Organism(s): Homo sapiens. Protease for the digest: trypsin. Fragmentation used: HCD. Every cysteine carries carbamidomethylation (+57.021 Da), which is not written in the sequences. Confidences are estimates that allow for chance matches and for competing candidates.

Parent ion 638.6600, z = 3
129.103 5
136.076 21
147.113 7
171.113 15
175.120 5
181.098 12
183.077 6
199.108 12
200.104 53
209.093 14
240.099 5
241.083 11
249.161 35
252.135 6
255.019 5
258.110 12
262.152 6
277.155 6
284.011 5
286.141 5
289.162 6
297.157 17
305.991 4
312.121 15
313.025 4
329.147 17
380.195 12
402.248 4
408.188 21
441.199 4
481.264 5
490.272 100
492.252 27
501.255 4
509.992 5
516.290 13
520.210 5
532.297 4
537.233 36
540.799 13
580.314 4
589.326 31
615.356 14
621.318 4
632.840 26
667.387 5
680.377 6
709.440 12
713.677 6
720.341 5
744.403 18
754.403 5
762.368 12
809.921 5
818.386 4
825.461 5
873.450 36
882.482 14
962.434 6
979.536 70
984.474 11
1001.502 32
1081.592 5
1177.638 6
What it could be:
  (pyro)-QPAQELSPTPGGTAHQALK (90%)
Elemental formula: C83H132N24O28; Theoretical neutral mass: 1912.9643 Da; Precursor mass error: -3.2 ppm; Intensity explained: 59%; Bond coverage: 11 of 18; Protein match: Centrosomal protein of 131 kDa (CEP131, Q9UPN4); Organism: Homo sapiens
Ion assignments: y1-18 at 129.103; y1 at 147.113; PT-28 internal at 171.113; a2 at 181.098; PT internal at 199.108; AQ internal at 200.104; b2 at 209.093; QE-18 internal at 240.099; a3 at 252.135; QE internal at 258.110; SPT internal at 286.141; PAQ internal at 297.157; AQE internal at 329.147; a4 at 380.195; b4 at 408.188; y10-18^2+ at 481.264; y10^2+ at 490.272; b5-17 at 520.210; b5 at 537.233; y11^2+ at 540.799; y12-18^2+ at 580.314; y12^2+ at 589.326; y13^2+ at 632.840; y6 at 667.387; y14-18^2+ at 680.377; y8 at 825.461; y9 at 882.482; y10 at 979.536; y12 at 1177.638